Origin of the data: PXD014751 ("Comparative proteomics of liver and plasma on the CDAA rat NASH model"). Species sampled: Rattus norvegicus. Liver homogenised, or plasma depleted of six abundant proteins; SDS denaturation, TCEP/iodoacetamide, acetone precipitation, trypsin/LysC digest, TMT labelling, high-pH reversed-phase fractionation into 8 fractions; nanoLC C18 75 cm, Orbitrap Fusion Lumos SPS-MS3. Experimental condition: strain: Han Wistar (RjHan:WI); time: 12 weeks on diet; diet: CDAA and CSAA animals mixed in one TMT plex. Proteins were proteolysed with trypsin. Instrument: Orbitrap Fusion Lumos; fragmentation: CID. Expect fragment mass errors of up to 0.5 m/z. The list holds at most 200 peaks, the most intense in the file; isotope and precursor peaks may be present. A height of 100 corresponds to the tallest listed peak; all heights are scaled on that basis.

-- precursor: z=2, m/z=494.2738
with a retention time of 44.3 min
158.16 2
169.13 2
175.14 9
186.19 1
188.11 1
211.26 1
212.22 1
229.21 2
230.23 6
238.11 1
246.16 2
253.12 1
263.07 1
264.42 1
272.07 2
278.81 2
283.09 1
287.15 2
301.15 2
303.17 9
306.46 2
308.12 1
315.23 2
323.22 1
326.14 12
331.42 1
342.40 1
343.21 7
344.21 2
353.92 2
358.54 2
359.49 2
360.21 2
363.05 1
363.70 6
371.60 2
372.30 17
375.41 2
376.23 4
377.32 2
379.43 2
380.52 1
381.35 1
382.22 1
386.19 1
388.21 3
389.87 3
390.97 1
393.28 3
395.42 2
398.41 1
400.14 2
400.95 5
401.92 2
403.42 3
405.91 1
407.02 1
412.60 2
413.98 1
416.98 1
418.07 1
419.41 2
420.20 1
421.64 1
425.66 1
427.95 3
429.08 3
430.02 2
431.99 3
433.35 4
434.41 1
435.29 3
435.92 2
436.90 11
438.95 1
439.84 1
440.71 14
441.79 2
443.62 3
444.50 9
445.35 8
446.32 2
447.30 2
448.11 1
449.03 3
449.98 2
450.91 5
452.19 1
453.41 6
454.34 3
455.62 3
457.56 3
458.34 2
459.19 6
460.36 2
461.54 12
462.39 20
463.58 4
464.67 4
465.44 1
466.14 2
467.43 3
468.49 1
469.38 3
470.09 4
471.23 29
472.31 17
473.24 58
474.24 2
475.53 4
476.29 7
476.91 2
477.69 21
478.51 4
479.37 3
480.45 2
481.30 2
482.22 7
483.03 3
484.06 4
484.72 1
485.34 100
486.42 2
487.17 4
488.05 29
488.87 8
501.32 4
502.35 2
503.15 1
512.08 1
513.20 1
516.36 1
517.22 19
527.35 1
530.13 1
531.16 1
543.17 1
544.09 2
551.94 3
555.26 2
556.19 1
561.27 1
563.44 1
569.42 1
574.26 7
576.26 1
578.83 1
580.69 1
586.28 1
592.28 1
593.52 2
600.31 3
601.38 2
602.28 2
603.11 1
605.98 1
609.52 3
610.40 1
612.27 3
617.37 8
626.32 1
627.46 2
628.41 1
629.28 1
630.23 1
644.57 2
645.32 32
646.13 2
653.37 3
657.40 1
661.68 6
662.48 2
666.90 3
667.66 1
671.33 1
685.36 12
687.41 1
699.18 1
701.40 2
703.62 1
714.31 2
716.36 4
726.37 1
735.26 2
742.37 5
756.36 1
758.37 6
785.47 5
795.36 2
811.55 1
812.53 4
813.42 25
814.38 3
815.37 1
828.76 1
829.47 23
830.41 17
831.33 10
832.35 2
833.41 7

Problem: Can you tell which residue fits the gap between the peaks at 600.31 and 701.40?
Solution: Subtraction gives 101.09, which matches the residue mass of threonine (T) (101.05).

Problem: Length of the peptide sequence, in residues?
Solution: It has 8 residues.

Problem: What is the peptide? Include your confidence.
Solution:
  (+229.16)-GTEGAPAR | 99%

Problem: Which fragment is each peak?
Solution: 485.34: precursor-H2O 2+; 645.32: b5; 471.23: y5; 813.42: b7; 517.22: b3; 326.14: y3-NH3; 175.14: y1; 343.21: y3; 574.26: b4; 742.37: b6; 388.21: b2; 600.31: y6; 814.38: b7 13C; 646.13: b5 13C; 287.15: b1; 701.40: y7; 246.16: y2

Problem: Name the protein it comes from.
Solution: Probable palmitoyltransferase ZDHHC24 (Zdhhc24, Q2TGI5), residues 9 to 16.

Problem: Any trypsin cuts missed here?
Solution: None present.

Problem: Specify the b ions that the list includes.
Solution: b1, b2, b3, b4, b5, b6 and b7.